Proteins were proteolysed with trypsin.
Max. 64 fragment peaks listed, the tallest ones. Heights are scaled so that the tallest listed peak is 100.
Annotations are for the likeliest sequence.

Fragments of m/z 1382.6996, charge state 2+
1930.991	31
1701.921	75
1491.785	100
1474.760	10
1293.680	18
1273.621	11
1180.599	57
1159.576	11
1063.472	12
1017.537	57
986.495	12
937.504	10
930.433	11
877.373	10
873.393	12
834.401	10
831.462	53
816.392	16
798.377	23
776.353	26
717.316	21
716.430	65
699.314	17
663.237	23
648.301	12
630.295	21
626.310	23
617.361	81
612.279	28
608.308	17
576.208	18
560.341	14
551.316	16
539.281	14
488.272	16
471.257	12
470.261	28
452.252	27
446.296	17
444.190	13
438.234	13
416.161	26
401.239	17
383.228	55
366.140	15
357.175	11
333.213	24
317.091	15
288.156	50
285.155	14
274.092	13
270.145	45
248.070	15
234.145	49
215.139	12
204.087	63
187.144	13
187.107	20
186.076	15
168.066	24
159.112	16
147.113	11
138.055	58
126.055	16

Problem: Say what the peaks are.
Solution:
- y1, 147.113
- a2, 159.112
- b2, 187.107
- TL-CO internal, 187.144
- TL internal, 215.139
- y2, 234.145
- SC(+57.02) internal, 248.070
- b3-H2O, 270.145
- GNL internal, 285.155
- b3, 288.156
- y3, 333.213
- b4-H2O, 383.228
- b4, 401.239
- y4, 446.296
- b5-H2O, 470.261
- b5, 488.272
- y5, 560.341
- y6, 617.361
- b6-H2O, 630.295
- b6, 648.301
- y7, 716.430
- b8-H2O, 816.392
- y8, 831.462
- b8, 834.401
- b10-H2O, 930.433
- y9, 1017.537
- b11, 1063.472
- y10, 1180.599
- b13, 1273.621
- y11, 1293.680
- y13-NH3, 1474.760
- y13, 1491.785
- y15, 1701.921
- y18, 1930.991

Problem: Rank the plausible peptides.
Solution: SVTLSC(+57.02)SVGGDPLPTLYWDVGNLVSK
Confidence: firm, 99%

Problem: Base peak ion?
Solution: Peak m/z 1491.785 -> y13: the last 13 residues (PTLYWDVGNLVSK), charge 1+.

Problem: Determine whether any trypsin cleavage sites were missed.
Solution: None were missed.